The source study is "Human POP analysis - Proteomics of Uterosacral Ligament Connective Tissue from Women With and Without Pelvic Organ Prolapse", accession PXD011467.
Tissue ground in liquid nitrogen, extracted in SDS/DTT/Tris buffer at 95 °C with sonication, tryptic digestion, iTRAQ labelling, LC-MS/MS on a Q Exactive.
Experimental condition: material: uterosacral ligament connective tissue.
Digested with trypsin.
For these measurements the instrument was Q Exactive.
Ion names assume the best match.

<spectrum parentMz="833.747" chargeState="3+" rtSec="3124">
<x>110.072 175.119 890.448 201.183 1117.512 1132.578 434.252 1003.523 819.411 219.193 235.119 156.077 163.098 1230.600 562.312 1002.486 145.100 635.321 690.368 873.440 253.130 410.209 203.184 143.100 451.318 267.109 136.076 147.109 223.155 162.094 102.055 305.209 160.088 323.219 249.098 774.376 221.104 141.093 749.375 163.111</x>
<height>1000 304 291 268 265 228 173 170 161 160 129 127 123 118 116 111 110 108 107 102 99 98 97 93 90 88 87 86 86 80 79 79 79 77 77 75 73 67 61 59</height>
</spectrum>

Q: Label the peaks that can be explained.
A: 175.119 = y1 | 774.376 = y6 | 873.440 = y7 | 1002.486 = y8 | 1117.512 = y9 | 1230.600 = y10 | 434.252 = b1 | 562.312 = b2 | 690.368 = b3 | 819.411 = b4 | 890.448 = b5 | 1003.523 = b6 | 1132.578 = b7 | 635.321 = b8^2+ | 749.375 = b10^2+ | 249.098 = internal-EH-H2O | 267.109 = internal-EH | 102.055 = immonium E | 110.072 = immonium H | 305.209 = whole tag

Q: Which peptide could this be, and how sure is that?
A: (+304.21)-EQQEAIEHIDEVQNEIDR [99%]

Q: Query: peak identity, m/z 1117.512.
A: It is y9 at m/z 1117.512: the last 9 residues (DEVQNEIDR), charge 1+.

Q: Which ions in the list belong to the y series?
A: y1, y6, y7, y8, y9 and y10.

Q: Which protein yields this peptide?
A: Protein SET (SET, Q01105), residues 40 to 57 (shared; other genes: 1).

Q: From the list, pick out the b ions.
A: b1, b2, b3, b4, b5, b6, b7, b8 and b10.